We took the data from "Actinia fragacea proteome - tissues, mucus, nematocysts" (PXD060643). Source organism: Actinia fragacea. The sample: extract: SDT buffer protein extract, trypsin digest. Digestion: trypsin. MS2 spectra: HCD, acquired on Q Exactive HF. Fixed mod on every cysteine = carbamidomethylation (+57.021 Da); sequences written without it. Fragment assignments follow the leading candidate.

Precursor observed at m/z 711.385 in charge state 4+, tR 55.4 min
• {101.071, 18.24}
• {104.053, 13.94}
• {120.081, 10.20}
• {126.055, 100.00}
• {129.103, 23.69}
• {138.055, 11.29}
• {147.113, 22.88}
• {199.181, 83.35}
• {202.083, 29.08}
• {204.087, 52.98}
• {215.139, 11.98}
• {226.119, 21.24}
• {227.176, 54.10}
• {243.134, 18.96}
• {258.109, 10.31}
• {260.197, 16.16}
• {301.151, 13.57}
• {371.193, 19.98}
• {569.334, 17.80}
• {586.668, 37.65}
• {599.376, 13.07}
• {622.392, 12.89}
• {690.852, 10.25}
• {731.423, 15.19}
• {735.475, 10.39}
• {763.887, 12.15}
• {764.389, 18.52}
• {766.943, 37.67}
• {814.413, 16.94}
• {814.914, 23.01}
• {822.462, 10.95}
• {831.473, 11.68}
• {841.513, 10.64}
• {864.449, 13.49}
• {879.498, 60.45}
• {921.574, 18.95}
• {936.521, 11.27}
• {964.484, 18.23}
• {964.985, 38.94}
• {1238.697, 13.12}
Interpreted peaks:
m/z 147.113: y1
m/z 260.197: y2
m/z 599.376: y5
m/z 841.513: y7
m/z 731.423: y12(2+)
m/z 766.943: y13(2+)
m/z 879.498: y15(2+)
m/z 586.668: y15(3+)
m/z 936.521: y16(2+)
m/z 227.176: b2
m/z 129.103: y1-18
m/z 822.462: y14-17(2+)
m/z 199.181: a2
m/z 215.139: internal IE-28
m/z 226.119: internal PQ
m/z 243.134: internal IE
m/z 258.109: internal EQ
m/z 371.193: internal IEQ
m/z 101.071: Imm-Q
m/z 104.053: Imm-M
First choice: IIIEQMQDNPQAIQEHLKNPEILK
Estimated probability: 0.90
Modified residues: none
Formula: C125H208N34O39S
Theoretical neutral mass: 2841.5059 Da
Backbone bonds with an ion: 9 of 23
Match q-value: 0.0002
From protein: Stress-induced-phosphoprotein 1 (LOC116296946, A0A6P8I070)
Location: 515-538
Order taken from the database: I3-D8, P10-Q11, I13-L17, K18-N19, P20-I22